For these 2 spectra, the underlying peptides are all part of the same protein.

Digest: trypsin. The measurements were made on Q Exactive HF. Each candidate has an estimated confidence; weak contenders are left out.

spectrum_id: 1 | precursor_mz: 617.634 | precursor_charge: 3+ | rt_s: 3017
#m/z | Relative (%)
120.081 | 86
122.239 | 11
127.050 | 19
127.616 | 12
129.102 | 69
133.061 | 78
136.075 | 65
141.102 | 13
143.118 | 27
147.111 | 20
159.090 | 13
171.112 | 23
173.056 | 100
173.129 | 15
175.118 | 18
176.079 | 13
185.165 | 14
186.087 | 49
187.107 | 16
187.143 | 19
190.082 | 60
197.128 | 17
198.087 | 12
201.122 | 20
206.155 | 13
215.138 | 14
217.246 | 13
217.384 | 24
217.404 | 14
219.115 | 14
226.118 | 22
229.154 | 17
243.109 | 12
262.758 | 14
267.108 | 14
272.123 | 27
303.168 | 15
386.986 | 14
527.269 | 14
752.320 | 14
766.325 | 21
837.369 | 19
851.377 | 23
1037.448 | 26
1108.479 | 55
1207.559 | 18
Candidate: DGVDVEHVADAVNAGVLGN
Probability: 99%
Peaks accounted for:
m/z 133.061: y1
m/z 173.056: b2
m/z 190.082: y2
m/z 243.109: int. NAG
m/z 272.123: b3
m/z 303.168: y3
m/z 752.320: b7
m/z 851.377: b8
m/z 1037.448: b10
m/z 1108.479: b11
m/z 1207.559: b12

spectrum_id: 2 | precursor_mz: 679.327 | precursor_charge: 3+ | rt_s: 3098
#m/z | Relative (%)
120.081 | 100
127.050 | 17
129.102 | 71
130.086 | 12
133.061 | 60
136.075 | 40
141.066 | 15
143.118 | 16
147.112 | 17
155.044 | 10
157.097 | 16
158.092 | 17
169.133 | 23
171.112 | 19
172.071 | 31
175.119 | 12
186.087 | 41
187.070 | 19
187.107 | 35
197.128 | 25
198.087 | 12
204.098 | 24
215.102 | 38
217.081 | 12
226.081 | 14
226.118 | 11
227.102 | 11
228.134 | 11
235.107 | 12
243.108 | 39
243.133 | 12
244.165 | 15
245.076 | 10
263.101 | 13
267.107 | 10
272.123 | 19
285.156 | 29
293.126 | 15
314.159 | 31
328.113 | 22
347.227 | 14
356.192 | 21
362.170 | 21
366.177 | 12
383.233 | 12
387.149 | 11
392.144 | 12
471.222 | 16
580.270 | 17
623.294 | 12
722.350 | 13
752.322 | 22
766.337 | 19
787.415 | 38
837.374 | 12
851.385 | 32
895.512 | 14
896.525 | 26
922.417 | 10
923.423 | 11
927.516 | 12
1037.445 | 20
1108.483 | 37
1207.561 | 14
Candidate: DGVDVEHVADAVNAGVLGNAN
Probability: 99%
Peaks accounted for:
m/z 133.061: y1
m/z 155.044: b2-H2O
m/z 186.087: y2-H2O
m/z 187.070: y2-NH3
m/z 204.098: y2
m/z 228.134: int. AGV
m/z 243.108: int. NAG
m/z 272.123: b3
m/z 285.156: int. AVN
m/z 356.192: int. AVNA
m/z 366.177: int. VEH
m/z 387.149: b4
m/z 471.222: y5-NH3
m/z 752.322: b7
m/z 851.385: b8
m/z 922.417: b9
m/z 923.423: b9 M+1
m/z 1037.445: b10
m/z 1108.483: b11
m/z 1207.561: b12

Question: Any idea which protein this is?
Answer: Uncharacterized protein (AFUA_4G09310, Q4WPH8, Aspergillus fumigatus).

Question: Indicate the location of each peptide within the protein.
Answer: DGVDVEHVADAVNAGVLGN (197-215), DGVDVEHVADAVNAGVLGNAN (197-217).

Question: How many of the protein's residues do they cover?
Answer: Coverage by residue: 21 of 224 (9%).